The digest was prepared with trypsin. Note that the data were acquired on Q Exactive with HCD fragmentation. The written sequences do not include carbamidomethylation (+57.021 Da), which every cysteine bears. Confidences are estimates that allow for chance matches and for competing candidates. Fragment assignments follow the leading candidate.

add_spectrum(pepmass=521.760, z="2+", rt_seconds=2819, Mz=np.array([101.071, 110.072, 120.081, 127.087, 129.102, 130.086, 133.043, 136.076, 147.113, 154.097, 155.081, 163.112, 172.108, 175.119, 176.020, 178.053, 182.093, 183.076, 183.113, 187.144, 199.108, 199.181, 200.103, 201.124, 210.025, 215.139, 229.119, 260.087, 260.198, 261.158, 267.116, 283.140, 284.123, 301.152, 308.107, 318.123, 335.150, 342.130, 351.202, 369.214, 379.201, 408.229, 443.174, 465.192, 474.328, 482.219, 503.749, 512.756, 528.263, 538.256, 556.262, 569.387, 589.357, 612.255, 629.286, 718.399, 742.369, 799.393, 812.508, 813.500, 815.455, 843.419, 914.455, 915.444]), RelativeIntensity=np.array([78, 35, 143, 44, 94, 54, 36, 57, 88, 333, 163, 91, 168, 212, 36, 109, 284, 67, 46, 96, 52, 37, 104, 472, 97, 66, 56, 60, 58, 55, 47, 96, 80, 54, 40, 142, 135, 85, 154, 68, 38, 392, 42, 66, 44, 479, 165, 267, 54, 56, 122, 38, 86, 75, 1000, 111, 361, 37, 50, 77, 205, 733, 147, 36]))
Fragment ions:
| m/z | ion |
|---|---|
| 101.07 | a1 |
| 120.08 | immonium F |
| 133.04 | immonium C(cam) |
| 172.11 | a2 |
| 175.12 | y1 |
| 182.09 | b2-H2O |
| 183.08 | b2-NH3 |
| 187.14 | TL-CO internal |
| 200.10 | b2 |
| 215.14 | TL internal |
| 261.16 | LF internal |
| 283.14 | b3-H2O |
| 284.12 | b3-NH3 |
| 301.15 | b3 |
| 308.11 | FC internal |
| 318.12 | y2-NH3 |
| 335.15 | y2 |
| 408.23 | LFF internal |
| 465.19 | y3-NH3 |
| 482.22 | y3 |
| 512.76 | prec-H2O(2+) |
| 612.26 | y4-NH3 |
| 629.29 | y4 |
| 742.37 | y5 |
| 843.42 | y6 |
| 914.46 | y7 |
Peptide matches:
* QATLFFCR - 0.99
Modifications: only the fixed ones
Bonds covered: 7 of 7
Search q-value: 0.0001
Measured neutral mass: 1041.505 Da
Residues the ladder does not order: none